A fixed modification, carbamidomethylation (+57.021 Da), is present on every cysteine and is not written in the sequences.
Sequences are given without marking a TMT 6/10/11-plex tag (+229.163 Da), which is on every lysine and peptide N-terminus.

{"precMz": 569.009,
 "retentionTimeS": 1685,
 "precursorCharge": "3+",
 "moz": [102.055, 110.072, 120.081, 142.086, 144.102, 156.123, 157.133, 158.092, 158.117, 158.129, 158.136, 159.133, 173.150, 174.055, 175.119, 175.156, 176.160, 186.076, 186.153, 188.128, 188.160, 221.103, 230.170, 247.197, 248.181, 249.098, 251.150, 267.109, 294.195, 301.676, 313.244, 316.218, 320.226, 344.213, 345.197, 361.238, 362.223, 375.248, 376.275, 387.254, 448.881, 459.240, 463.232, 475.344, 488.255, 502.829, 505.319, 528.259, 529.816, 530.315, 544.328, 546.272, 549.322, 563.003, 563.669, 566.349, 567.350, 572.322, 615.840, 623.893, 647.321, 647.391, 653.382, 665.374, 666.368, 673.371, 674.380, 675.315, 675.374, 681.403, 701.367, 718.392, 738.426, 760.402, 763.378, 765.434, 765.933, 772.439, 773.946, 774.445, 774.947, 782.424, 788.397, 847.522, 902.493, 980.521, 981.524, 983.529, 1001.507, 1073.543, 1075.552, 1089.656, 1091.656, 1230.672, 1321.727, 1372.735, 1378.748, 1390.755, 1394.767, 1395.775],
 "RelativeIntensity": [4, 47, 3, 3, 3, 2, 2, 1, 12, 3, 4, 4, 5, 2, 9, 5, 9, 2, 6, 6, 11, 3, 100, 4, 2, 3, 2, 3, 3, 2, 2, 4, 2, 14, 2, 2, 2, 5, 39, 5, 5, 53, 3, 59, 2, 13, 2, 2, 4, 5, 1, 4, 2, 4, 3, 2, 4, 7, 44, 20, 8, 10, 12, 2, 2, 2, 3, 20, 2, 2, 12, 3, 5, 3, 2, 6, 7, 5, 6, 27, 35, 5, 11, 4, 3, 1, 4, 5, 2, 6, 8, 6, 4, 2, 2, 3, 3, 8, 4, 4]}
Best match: NDLEKGDVK (99%)
Formula: C66[13C]12H132N15[15N]3O23 | Calculated mass: 1704.0026 Da | Bonds covered: 7 of 8 | Protein's organism: Mus musculus | Order not fixed by the main ion series: G6-D7
Peak identities: {"376.275": "y1", "475.344": "y2", "647.391": "y4", "502.829": "y5++", "567.350": "y6++", "623.893": "y7++", "681.403": "y8++", "344.213": "b1", "459.240": "b2", "572.322": "b3", "701.367": "b4", "529.816": "b5++", "1230.672": "b7", "615.840": "b7++", "665.374": "b8++", "549.322": "b6-H2O++", "316.218": "a1", "544.328": "a3", "673.371": "a4", "563.003": "parent-H2O+++", "530.315": "int. KGD", "102.055": "Imm-E", "230.170": "intact tag"}

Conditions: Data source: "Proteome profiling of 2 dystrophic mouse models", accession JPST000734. Species sampled: Mus musculus. The protease here was trypsin. Fragmentation was carried out by HCD, with Q Exactive as the instrument.